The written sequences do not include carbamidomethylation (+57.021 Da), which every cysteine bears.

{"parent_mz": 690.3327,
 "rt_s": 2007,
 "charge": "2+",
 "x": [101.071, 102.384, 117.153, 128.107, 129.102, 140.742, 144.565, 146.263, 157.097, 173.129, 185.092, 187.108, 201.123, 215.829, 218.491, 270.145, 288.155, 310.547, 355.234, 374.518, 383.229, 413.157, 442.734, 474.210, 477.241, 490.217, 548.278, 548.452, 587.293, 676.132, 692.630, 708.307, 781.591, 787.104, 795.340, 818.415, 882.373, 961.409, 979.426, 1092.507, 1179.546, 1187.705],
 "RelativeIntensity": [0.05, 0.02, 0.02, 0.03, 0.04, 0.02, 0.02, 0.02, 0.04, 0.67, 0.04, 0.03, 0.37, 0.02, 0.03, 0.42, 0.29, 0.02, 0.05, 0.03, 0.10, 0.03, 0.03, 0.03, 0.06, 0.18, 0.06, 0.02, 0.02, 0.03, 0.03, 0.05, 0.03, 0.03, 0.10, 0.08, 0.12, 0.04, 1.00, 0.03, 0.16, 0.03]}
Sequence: TVSLPSSCAGSGTR
Probability: 99%
Mods: only the fixed ones
Molecular formula: C54H94N18O22S
Calculated monoisotopic mass: 1378.6511 Da
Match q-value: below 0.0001
Source protein: trypsin (LOC127366573, A0A8C4F9G2)
Position in protein: 126-139
Species: Dicentrarchus labrax
Precursor neutral mass: 1378.651 Da
Order not fixed by the main ion series: T1-V2, G10-R14
Ion assignments:
477.241 → y(5)
548.278 → y(6) +A
708.307 → y(7) +C
795.340 → y(8) +S
882.373 → y(9) +S
979.426 → y(10) +P
490.217 → y(10)++
1092.507 → y(11) +L
1179.546 → y(12) +S
201.123 → b(2) +TV
288.155 → b(3) +S
961.409 → y(10)-H2O
270.145 → b(3)-H2O
383.229 → b(4)-H2O
173.129 → a(2)
157.097 → int(PS-CO)
185.092 → int(PS)
187.108 → int(VS)

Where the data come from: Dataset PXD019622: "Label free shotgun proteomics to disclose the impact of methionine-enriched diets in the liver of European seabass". The sample analysed here came from Dicentrarchus labrax. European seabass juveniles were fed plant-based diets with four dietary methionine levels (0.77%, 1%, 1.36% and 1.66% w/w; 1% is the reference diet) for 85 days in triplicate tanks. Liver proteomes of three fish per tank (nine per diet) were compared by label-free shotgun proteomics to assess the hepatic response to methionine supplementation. Sample details: material: liver; time: 85 days of feeding. Digestion of the proteins employed trypsin. Acquired on Q Exactive.